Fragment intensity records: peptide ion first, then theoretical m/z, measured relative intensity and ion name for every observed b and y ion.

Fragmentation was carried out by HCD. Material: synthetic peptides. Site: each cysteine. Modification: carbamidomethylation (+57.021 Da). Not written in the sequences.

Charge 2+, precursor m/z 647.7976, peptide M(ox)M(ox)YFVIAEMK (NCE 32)
* 147.113; 44 <y1>
* 278.153; 89 <y2>
* 295.078; 88 <b2>
* 407.196; 21 <y3>
* 458.141; 30 <b3>
* 478.233; 80 <y4>
* 574.280; 5 <y9++>
* 591.317; 79 <y5>
* 605.210; 21 <b4>
* 690.385; 72 <y6>
* 704.278; 19 <b5>
* 817.362; 8 <b6>
* 837.454; 100 <y7>
* 888.399; 6 <b7>
* 1000.517; 98 <y8>
* 1147.553; 6 <y9>

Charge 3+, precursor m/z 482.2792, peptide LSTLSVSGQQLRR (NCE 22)
* 201.123; 17 <b2>
* 302.171; 3 <b3>
* 379.225; 3 <y6++>
* 415.255; 1 <b4>
* 422.741; 8 <y7++>
* 472.275; 12 <y8++>
* 515.791; 64 <y9++>
* 572.333; 31 <y10++>
* 622.857; 100 <y11++>
* 666.373; 69 <y12++>

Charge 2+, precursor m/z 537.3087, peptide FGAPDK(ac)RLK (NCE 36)
* 147.113; 5 <y1>
* 205.097; 78 <b2>
* 260.197; 2 <y2>
* 276.134; 9 <b3>
* 293.705; 7 <y4++>
* 351.219; 2 <y5++>
* 399.745; 100 <y6++>
* 416.298; 3 <y3>
* 435.264; 16 <y7++>
* 463.775; 9 <y8++>
* 586.404; 53 <y4>
* 701.430; 23 <y5>
* 798.483; 68 <y6>
* 814.421; 2 <b7>
* 869.520; 9 <y7>
* 926.542; 22 <y8>

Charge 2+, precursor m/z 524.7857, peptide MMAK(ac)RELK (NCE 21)
* 147.113; 58 <y1>
* 260.197; 100 <y2>
* 263.088; 20 <b2>
* 393.745; 19 <y6++>
* 451.733; 19 <b7++>
* 459.266; 21 <y7++>
* 786.483; 51 <y6>
* 789.375; 97 <b6>
* 902.459; 60 <b7>